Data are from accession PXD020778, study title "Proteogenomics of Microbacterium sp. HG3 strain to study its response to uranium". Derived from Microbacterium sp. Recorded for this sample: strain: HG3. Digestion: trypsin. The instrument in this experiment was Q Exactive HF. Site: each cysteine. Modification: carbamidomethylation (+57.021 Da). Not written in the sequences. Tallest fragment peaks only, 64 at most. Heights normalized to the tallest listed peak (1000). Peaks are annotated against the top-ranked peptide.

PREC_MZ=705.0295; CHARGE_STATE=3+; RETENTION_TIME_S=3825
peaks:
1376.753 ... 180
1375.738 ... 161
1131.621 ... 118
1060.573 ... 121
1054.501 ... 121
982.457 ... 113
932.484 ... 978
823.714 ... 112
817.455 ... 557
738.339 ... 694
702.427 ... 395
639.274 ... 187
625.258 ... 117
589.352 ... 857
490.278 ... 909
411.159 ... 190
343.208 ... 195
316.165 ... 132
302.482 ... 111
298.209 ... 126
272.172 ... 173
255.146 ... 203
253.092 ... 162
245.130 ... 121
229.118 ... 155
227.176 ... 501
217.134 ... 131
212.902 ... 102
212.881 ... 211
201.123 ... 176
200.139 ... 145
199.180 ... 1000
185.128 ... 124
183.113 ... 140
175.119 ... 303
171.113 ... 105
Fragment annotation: {"y1": 175.119, "y2": 272.172, "y3": 343.208, "y4": 490.278, "y5": 589.352, "y6": 702.427, "y7": 817.455, "y8": 932.484, "y9": 1060.573, "y10": 1131.621, "y12": 1375.738, "b2": 229.118, "b6": 639.274, "b7": 738.339, "b9": 982.457, "y2-NH3": 255.146, "a2": 201.123, "int. AK": 200.139, "int. PF-CO": 217.134, "int. PF": 245.130, "int. HD": 253.092, "int. PFA": 316.165, "int. DGTH": 411.159}
Interpretation: IDGTHDVPFAKDDIVFAPR
Estimated probability: 99%
Matched intensity: 71%
Bonds covered: 13 of 18
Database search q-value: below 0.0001
Order not shown by the fragments: I1-D2, G3-D6, P8-F9